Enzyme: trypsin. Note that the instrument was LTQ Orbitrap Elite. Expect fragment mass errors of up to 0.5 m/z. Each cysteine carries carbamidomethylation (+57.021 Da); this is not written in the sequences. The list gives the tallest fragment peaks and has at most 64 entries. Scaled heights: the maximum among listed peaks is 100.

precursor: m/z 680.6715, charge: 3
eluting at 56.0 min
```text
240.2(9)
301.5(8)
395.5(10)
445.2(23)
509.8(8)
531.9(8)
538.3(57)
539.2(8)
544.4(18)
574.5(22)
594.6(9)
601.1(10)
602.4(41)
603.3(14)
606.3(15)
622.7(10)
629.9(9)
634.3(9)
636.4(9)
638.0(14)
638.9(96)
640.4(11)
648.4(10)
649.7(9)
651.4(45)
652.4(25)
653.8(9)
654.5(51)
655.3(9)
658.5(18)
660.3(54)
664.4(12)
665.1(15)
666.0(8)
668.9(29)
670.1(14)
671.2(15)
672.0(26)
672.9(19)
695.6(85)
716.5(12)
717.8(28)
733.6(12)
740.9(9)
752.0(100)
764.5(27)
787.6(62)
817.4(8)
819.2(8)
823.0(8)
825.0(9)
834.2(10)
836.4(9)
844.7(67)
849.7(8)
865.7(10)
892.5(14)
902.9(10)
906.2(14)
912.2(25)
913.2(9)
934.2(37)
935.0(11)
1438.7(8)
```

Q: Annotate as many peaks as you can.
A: [(240.2, "b2"), (509.8, "y8²⁺"), (538.3, "b5"), (539.2, "b5 iso1"), (574.5, "y9²⁺"), (601.1, "y15³⁺"), (602.4, "y5"), (603.3, "y5 iso1"), (629.9, "y10-H2O²⁺"), (634.3, "b6-NH3"), (638.9, "y10²⁺"), (651.4, "b6"), (652.4, "b6 iso1"), (654.5, "b11²⁺"), (695.6, "y11²⁺"), (716.5, "y6-NH3"), (752.0, "y12²⁺"), (764.5, "b7"), (787.6, "y13²⁺"), (825.0, "b14-H2O²⁺"), (834.2, "b14²⁺"), (844.7, "y14²⁺"), (1438.7, "b12")]

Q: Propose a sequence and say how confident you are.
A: [Gln->pyro-Glu]-QQLNALLEEERMPMQAR (confident, 99%)

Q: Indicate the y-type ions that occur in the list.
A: y5, y8, y9, y10, y11, y12, y13, y14 and y15.